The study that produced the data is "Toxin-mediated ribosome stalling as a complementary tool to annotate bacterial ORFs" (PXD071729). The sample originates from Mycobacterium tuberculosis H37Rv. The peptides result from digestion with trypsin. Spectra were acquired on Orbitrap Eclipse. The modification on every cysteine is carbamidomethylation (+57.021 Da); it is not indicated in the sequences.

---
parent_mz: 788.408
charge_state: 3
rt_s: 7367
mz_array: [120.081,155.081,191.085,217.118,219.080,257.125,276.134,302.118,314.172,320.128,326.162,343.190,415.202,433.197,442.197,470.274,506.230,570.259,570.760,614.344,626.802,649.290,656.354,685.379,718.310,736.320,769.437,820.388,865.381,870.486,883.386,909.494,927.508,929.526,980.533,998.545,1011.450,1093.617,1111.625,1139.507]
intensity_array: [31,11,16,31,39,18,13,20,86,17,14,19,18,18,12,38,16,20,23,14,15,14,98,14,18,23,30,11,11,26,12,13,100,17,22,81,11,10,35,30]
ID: M(ox)ATITDSFQQLLAGTLWRPPT, 99%
Chemical formula: C106H167N27O32S | Calculated mass: 2362.1991 Da | Intensity explained: 84% | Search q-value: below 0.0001 | Organism: Mycobacterium tuberculosis
Fragment ions: immonium F = 120.081; b2-CH4SO+ = 155.081; a2+ = 191.085; y2+ = 217.118; b2+ = 219.080; int QQ = 257.125; int FQ = 276.134; b3-H2O+ = 302.118; y3+ = 314.172; b3+ = 320.128; int WR = 343.190; b4-H2O+ = 415.202; y4+ = 470.274; b6+ = 649.290; y5+ = 656.354; b7-H2O+ = 718.310; b7+ = 736.320; y6+ = 769.437; b8-H2O+ = 865.381; y7+ = 870.486; b8+ = 883.386; y8-H2O+ = 909.494; y8+ = 927.508; y9-H2O+ = 980.533; y9+ = 998.545; b9+ = 1011.450; y10-H2O+ = 1093.617; y10+ = 1111.625; b10+ = 1139.507